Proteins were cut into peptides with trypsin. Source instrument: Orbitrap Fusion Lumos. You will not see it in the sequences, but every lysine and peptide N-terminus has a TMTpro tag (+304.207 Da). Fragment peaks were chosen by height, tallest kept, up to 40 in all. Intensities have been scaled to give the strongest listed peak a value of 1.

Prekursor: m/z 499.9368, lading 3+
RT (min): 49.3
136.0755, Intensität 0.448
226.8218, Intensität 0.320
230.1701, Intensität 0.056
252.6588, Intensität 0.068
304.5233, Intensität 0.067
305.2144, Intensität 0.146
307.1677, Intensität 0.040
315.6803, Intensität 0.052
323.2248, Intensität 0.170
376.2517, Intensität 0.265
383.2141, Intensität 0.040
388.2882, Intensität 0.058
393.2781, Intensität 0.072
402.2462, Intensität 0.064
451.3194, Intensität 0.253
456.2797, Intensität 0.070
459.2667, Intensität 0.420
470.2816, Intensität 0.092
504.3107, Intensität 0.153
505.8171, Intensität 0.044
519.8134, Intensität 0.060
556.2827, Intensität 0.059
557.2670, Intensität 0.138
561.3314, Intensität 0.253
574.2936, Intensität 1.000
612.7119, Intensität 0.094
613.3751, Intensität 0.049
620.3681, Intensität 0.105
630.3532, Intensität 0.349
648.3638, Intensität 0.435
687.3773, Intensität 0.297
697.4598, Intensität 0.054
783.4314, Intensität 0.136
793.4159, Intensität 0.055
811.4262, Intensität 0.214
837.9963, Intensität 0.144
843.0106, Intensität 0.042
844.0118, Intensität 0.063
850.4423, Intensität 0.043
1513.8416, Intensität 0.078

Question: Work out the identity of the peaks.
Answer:
574.29,y6
136.08,imm Y
648.36,b4
459.27,y5
630.35,b4-H2O
687.38,y7
376.25,b1
561.33,b3
811.43,b5
504.31,b2
305.21,cleaved tag
557.27,y6-NH3
783.43,a5
620.37,a4
402.25,y4
793.42,b5-H2O
850.44,y8

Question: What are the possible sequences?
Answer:
1. AQGSYLN[Deamidated]GGGLR: near certain

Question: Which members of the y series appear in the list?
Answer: y4, y5, y6, y7 and y8.

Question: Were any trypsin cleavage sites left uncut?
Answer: There are none.

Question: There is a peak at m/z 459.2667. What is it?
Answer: The peak at m/z 459.2667 belongs to y5, i.e. the last 5 residues (GGGLR), charge 1+.

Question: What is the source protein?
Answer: Lipoprotein (Bd3380, Q6MI02), residues 185 to 196.